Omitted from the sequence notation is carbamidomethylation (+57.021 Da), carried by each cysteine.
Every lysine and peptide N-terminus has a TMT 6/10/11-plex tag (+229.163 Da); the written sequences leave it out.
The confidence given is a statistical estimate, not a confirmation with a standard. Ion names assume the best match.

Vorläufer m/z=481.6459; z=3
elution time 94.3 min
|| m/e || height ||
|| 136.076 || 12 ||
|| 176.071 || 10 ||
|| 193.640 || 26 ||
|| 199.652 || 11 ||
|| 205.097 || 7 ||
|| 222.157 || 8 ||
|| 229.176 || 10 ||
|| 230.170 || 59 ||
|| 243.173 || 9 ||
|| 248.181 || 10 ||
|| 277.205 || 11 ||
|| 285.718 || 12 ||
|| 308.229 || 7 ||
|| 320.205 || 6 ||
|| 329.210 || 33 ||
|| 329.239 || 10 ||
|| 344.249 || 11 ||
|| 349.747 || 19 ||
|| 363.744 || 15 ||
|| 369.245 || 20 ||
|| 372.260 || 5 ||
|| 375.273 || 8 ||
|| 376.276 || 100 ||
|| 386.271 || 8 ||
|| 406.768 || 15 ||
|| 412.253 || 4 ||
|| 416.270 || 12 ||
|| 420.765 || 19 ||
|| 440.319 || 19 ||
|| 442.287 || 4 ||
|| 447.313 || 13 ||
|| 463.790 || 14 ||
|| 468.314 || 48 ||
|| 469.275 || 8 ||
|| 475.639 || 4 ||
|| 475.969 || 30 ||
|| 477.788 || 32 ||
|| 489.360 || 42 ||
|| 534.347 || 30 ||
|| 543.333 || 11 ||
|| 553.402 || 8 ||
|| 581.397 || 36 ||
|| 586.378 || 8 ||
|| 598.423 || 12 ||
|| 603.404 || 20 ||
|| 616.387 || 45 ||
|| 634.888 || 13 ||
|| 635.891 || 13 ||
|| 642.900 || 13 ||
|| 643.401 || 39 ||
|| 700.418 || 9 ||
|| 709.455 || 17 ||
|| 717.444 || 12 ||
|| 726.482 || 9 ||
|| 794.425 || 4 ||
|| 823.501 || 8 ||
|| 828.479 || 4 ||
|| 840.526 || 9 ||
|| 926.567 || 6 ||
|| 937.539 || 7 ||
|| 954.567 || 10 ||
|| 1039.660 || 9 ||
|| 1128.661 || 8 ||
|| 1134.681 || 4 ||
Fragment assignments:
ion	m/z
y1	376.276
y2	489.360
y3	603.404
y4	717.444
b1	386.271
b1++	193.640
b2++	243.173
b3	598.423
b4	726.482
b4++	363.744
b5	840.526
b5++	420.765
b6	954.567
b6++	477.788
y3-NH3	586.378
y4-NH3	700.418
y5-NH3	828.479
b2-NH3	468.314
b3-NH3	581.397
b4-NH3	709.455
b5-NH3	823.501
b5-NH3++	412.253
b6-NH3	937.539
b6-NH3++	469.275
a6	926.567
prec-H2O+++	475.639
prec-NH3+++	475.969
tag ion	230.170
Proposed sequence: RVIQNNLK
Certainty: 99%
Modified residues: only the fixed ones; Molecular formula: C58[13C]8H117N17[15N]2O16; Theoretical neutral mass: 1441.9135 Da; Matched intensity: 54%; Cleavages seen: 7 of 7; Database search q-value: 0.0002; Protein: Nidogen-2 (NID2, Q14112); Protein positions: 1309-1316; Organism: Homo sapiens; Neutral mass: 1441.916 Da

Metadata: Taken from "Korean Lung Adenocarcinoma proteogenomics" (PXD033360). The sample analysed here came from Homo sapiens. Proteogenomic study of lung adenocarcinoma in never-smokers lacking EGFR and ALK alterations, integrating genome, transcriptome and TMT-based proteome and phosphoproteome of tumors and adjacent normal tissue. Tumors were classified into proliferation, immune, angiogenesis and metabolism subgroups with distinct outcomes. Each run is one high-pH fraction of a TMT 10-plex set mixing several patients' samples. The sample: material: lung tissue; clinical group: never-smoker lung adenocarcinoma without EGFR or ALK alteration; extract: tryptic peptides, high-pH reversed-phase fraction, global proteome; fraction: 16. Digestion protease: trypsin. Fragmentation: HCD; instrument: Q Exactive.